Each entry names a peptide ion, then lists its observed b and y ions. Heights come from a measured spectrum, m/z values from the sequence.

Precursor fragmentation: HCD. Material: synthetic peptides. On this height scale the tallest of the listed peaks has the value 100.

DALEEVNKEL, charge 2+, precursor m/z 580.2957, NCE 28
132.102; 50.00 = y1
187.071; 100.00 = b2
261.145; 6.00 = y2
300.155; 72.02 = b3
389.239; 28.00 = y3
429.198; 30.00 = b4
430.722; 2.00 = y7 2+
450.227; 7.00 = b8 2+
487.264; 21.00 = y8 2+
503.282; 45.00 = y4
514.748; 4.00 = b9 2+
558.241; 29.00 = b5
602.351; 39.99 = y5
657.309; 18.99 = b6
731.393; 75.00 = y6
771.352; 6.00 = b7
860.436; 89.01 = y7
899.447; 7.00 = b8
973.520; 20.00 = y8
1028.490; 39.99 = b9

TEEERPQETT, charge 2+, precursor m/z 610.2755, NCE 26
120.066; 14.00 = y1
221.113; 27.00 = y2
231.098; 79.00 = b2
360.140; 11.00 = b3
500.223; 18.99 = b8 2+
550.746; 23.00 = b9 2+
575.267; 12.00 = y5
645.284; 23.00 = b5
731.368; 20.00 = y6
860.411; 25.00 = y7
870.395; 33.01 = b7
989.453; 100.00 = y8
999.438; 41.99 = b8
1100.485; 12.00 = b9

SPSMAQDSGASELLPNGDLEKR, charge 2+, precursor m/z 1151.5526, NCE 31
175.119; 17.50 = y1
185.092; 7.50 = b2
272.124; 7.50 = b3
303.214; 15.00 = y2
403.165; 5.00 = b4
432.257; 5.00 = y3
474.202; 10.00 = b5
545.341; 15.00 = y4
602.260; 5.00 = b6
660.367; 5.00 = y5
717.287; 15.00 = b7
804.319; 5.00 = b8
928.485; 100.00 = y8
932.378; 5.00 = b10
1041.569; 22.50 = y9
1154.653; 12.50 = y10
1261.536; 7.50 = b13
1283.695; 7.50 = y11
1370.727; 17.50 = y12
1374.621; 7.50 = b14
1441.765; 5.00 = y13
1498.786; 7.50 = y14
1585.818; 12.50 = y15
1700.845; 15.00 = y16
1828.904; 5.00 = y17

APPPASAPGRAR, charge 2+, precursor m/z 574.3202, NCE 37
169.097; 50.98 = b2
175.119; 6.00 = y1
246.156; 3.00 = y2
266.150; 11.00 = b3
363.203; 2.00 = b4
441.749; 31.01 = y9 2+
490.275; 100.00 = y10 2+
538.802; 64.99 = y11 2+
556.331; 9.00 = y5
627.369; 4.00 = y6
714.401; 6.00 = y7
785.438; 6.00 = y8
882.490; 48.00 = y9
902.484; 2.00 = b10
979.543; 87.99 = y10

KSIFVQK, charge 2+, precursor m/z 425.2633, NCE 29
147.113; 72.02 = y1
216.134; 4.00 = b2
261.158; 12.00 = y4 2+
275.171; 34.01 = y2
329.218; 4.00 = b3
374.240; 28.00 = y3
476.287; 16.00 = b4
521.308; 37.99 = y4
575.355; 18.01 = b5
634.392; 43.99 = y5
703.414; 16.00 = b6
721.424; 100.00 = y6

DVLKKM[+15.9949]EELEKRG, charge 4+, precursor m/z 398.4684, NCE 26
215.103; 5.00 = b2
301.685; 3.00 = y5 2+
360.235; 3.00 = y3
366.210; 2.00 = b6 2+
379.197; 1.00 = y9 3+
421.896; 11.00 = y10 3+
430.731; 2.00 = b7 2+
453.911; 3.00 = b11 3+
459.590; 100.00 = y11 3+
489.278; 3.00 = y4
492.613; 6.00 = y12 3+
495.252; 1.00 = b8 2+
504.245; 2.00 = y8 2+
568.292; 12.00 = y9 2+
602.362; 2.00 = y5
632.340; 7.00 = y10 2+

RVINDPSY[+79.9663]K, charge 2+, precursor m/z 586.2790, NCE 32
147.113; 6.00 = y1
256.177; 2.00 = b2
369.261; 3.00 = b3
390.142; 13.00 = y2
477.174; 6.00 = y3
483.304; 4.00 = b4
574.227; 77.00 = y4
598.331; 100.00 = b5
689.254; 2.00 = y5
695.383; 2.00 = b6
782.416; 10.00 = b7
803.297; 2.00 = y6
916.381; 2.00 = y7
1015.450; 1.00 = y8
1025.445; 5.00 = b8

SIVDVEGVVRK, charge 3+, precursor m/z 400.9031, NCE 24
201.123; 12.00 = b2
344.211; 2.00 = y6 2+
393.745; 13.00 = y7 2+
402.282; 3.00 = y3
415.219; 1.00 = b4
451.259; 15.00 = y8 2+
500.793; 100.00 = y9 2+
557.335; 3.00 = y10 2+
558.372; 11.00 = y5
687.415; 10.00 = y6
786.483; 4.00 = y7
901.510; 3.00 = y8

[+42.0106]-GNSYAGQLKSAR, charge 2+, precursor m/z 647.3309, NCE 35
175.119; 17.00 = y1
214.082; 34.01 = b2
246.156; 7.00 = y2
301.114; 48.00 = b3
333.188; 29.00 = y3
380.227; 9.00 = y7 2+
415.746; 16.00 = y8 2+
461.283; 23.00 = y4
464.178; 8.00 = b4
497.277; 11.00 = y9 2+
535.215; 6.00 = b5
540.793; 9.00 = y10 2+
574.367; 22.00 = y5
597.815; 2.00 = y11 2+
702.426; 12.00 = y6
759.447; 77.00 = y7
830.484; 100.00 = y8
833.379; 2.00 = b8
993.548; 32.01 = y9
1080.580; 12.00 = y10

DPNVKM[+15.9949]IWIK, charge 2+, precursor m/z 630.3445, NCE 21
147.113; 2.00 = y1
260.197; 1.00 = y2
426.198; 2.00 = b4
500.750; 1.00 = b8 2+
524.305; 5.00 = y8 2+
572.831; 100.00 = y9 2+
834.491; 3.00 = y6
1000.492; 1.00 = b8
1113.576; 2.00 = b9

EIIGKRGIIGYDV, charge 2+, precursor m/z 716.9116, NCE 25
233.113; 15.00 = y2
243.134; 18.99 = b2
356.218; 3.00 = b3
396.177; 3.00 = y3
453.198; 5.00 = y4
490.816; 6.00 = b9 2+
519.327; 2.00 = b10 2+
539.306; 6.00 = y10 2+
566.282; 8.00 = y5
595.848; 24.00 = y11 2+
600.859; 16.00 = b11 2+
652.390; 8.00 = y12 2+
658.372; 100.00 = b12 2+
697.436; 3.00 = b6
867.541; 11.00 = b8
892.489; 3.00 = y8
980.625; 16.00 = b9
1020.584; 2.00 = y9
1037.647; 3.00 = b10
1077.605; 12.00 = y10
1190.689; 7.00 = y11
1200.710; 4.00 = b11

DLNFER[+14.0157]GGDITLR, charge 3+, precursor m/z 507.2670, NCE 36
175.119; 21.00 = y1
229.118; 12.00 = b2
288.203; 4.00 = y2
343.161; 3.00 = b3
389.251; 10.00 = y3
451.264; 12.00 = y8 2+
502.335; 27.00 = y4
515.786; 16.00 = y9 2+
589.320; 41.99 = y10 2+
617.362; 2.00 = y5
646.341; 100.00 = y11 2+
674.383; 4.00 = y6
731.405; 18.01 = y7
903.432; 3.00 = b8

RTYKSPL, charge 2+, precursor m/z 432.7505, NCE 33
229.155; 100.00 = y2
258.156; 2.00 = b2
316.187; 10.00 = y3
318.677; 7.00 = b5 2+
367.203; 14.00 = b6 2+
421.219; 7.00 = b3
549.314; 52.98 = b4
636.346; 32.01 = b5

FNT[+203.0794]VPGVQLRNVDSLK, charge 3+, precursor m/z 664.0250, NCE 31
147.113; 6.00 = y1
260.197; 3.00 = y2
262.119; 22.00 = b2
347.229; 12.00 = y3
416.238; 6.00 = y7 2+
614.854; 2.00 = y11 2+
663.380; 100.00 = y12 2+
712.915; 12.00 = y13 2+
831.468; 1.00 = y7
944.552; 1.00 = y8
1072.611; 3.00 = y9
1228.701; 3.00 = y11
1325.754; 60.99 = y12
1424.822; 2.00 = y13